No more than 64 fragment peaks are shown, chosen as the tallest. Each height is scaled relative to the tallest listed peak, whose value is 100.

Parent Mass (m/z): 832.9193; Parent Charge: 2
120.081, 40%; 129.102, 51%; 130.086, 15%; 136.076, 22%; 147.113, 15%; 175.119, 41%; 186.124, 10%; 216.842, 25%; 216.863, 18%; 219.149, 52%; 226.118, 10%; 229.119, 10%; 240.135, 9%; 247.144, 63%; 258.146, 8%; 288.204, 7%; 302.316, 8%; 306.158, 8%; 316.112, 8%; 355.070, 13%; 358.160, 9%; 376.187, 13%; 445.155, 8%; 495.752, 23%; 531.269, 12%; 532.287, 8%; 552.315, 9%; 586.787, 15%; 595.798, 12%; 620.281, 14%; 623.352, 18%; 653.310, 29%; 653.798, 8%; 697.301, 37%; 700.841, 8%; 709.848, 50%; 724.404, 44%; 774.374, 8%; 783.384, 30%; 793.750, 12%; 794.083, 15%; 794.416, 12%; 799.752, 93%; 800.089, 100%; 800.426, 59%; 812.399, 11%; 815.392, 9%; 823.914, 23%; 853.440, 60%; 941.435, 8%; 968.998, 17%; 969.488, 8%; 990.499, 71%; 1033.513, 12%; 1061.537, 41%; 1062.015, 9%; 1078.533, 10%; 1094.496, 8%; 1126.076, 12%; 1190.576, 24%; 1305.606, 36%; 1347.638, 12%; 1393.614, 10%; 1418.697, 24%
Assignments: immonium F 120.08; immonium Y 136.08; y1 175.12; a2 219.15; internal-LD 229.12; b2 247.14; y2 288.20; internal-DEA 316.11; internal-LDE 358.16; internal-FLD 376.19; y8(2+) 495.75; y9(2+) 531.27; y4 552.32; y10-H2O(2+) 586.79; y10(2+) 595.80; y5 623.35; y11(2+) 653.31; y12-H2O(2+) 700.84; y12(2+) 709.85; y6 724.40; y13-H2O(2+) 774.37; y13(2+) 783.38; b7 812.40; parent-H2O(2+) 823.91; y7 853.44; b8 941.44; y8 990.50; y9 1061.54; y10 1190.58; y11 1305.61; y12 1418.70
Candidate: VFLDEAHETATYIR
Reliability: near certain, 99%
Mods: none
Calculated monoisotopic mass: 1663.8206 Da
Precursor mass error: +2.1 ppm
Intensity explained: 55%
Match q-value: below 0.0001
Order not fixed by the main ion series: T11-Y12

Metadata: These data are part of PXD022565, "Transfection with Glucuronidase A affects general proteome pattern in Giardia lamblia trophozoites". Taxonomy: Giardia duodenalis assemblage B. Sample conditions: strain: WBC6; material: trophozoites; genotype: wild type (untransfected); medium: modified TYI-S-33. Digestion: trypsin. MS2 spectra: HCD, acquired on Q Exactive HF.